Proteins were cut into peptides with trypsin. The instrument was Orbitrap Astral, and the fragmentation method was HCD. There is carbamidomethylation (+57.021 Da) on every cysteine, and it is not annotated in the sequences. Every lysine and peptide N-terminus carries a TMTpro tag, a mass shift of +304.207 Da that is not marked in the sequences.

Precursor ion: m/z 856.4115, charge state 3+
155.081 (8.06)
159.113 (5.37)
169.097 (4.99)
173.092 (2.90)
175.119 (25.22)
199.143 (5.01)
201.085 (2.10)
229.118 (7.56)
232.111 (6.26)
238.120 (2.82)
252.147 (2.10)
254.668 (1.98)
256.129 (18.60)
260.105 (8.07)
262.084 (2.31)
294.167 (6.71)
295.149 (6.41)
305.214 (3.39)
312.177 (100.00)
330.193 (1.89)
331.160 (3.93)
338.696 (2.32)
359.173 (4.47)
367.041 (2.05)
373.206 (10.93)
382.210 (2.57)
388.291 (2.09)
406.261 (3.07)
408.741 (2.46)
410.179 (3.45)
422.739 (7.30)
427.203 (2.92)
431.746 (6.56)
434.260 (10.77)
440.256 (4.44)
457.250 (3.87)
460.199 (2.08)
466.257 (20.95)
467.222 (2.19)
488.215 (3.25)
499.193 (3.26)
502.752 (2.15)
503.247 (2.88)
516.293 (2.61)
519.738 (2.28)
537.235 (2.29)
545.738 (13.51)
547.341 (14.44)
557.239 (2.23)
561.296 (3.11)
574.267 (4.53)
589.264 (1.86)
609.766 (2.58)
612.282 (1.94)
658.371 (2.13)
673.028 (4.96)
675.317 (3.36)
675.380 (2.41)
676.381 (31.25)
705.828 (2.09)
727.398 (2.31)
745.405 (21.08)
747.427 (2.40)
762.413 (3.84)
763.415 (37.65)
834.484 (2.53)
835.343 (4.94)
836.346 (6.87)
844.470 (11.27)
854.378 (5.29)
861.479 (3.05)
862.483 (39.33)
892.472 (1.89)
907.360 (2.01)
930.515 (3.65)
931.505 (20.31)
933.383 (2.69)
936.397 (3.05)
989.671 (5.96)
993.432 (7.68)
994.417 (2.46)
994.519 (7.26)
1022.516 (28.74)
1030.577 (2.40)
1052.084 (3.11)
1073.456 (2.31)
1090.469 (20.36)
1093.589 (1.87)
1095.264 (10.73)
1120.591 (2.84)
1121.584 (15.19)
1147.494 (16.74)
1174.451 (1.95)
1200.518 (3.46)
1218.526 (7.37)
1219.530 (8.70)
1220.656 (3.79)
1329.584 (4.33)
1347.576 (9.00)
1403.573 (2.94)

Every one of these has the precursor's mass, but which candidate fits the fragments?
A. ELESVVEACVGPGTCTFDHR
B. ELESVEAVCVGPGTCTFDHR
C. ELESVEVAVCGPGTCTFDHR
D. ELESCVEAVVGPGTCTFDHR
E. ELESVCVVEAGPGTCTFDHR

ELESVCVVEAGPGTCTFDHR, labeled E. Series b and y, matched ions: 16 for A, 16 for B, 16 for C, 16 for D and 22 for E.

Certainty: 99%
Explained peaks: 155.081 int(GP) | 173.092 int(EA-CO) | 175.119 y1 | 199.143 int(VV) | 201.085 int(EA) | 229.118 int(VE) | 232.111 int(VC-CO) | 238.120 int(PGT-H2O) | 256.129 int(PGT) | 260.105 int(VC) | 262.084 int(TC) | 294.167 y2-H2O | 295.149 y2-NH3 | 305.214 cleaved tag | 312.177 y2 | 359.173 int(VCV) | 406.261 a1 | 410.179 y3-NH3 | 427.203 y3 | 434.260 b1 | 488.215 y8-H2O^2 | 537.235 y9-NH3^2 | 545.738 y9^2 | 547.341 b2 | 557.239 y4-NH3 | 574.267 y4 | 609.766 y11^2 | 658.371 b3-H2O | 675.317 y5 | 676.381 b3 | 745.405 b4-H2O | 763.415 b4 | 834.484 a5 | 835.343 y6 | 844.470 b5-H2O | 862.483 b5 | 936.397 y7 | 993.432 y8 | 994.519 a6 | 1022.516 b6 | 1073.456 y9-NH3 | 1090.469 y9 | 1093.589 a7 | 1121.584 b7 | 1147.494 y10 | 1200.518 y11-H2O | 1218.526 y11 | 1219.530 y11 13C | 1220.656 b8 | 1329.584 y12-H2O | 1347.576 y12